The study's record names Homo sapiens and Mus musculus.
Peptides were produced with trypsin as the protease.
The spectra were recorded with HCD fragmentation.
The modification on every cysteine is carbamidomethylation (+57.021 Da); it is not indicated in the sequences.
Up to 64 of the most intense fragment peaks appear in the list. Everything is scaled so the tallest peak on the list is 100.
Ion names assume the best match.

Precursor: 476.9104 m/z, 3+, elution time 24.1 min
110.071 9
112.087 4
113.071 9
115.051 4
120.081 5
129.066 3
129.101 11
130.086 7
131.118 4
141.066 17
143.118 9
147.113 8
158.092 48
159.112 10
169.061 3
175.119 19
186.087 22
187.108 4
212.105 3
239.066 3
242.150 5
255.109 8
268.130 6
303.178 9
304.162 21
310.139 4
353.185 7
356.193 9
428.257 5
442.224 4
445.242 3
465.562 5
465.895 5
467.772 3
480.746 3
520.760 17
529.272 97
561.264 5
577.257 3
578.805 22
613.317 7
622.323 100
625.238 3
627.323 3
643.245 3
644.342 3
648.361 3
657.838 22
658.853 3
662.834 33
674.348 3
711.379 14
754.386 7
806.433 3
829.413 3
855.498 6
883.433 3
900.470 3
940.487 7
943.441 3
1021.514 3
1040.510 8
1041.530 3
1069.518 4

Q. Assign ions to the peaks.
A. y1 +R (175.119), y2 +E (304.162), y5 +GSE (577.257), y8(2+) +NLR (480.746), y9(2+) +P (529.272), y10(2+) +V (578.805), y11(2+) +S (622.323), y12(2+) +A (657.838), b2 +NA (186.087), y7-NH3 (829.413), y9-NH3 (1040.510), y9-NH3(2+) (520.760), y11-H2O(2+) (613.317), b2-NH3 (169.061), b3-H2O (255.109), a2 (158.092), internal-SV-CO (159.112), internal-SV (187.108), internal-PN (212.105), immonium R-NH3 (112.087)

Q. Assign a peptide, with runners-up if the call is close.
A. {"NASVPNLRGSEER": "99%"}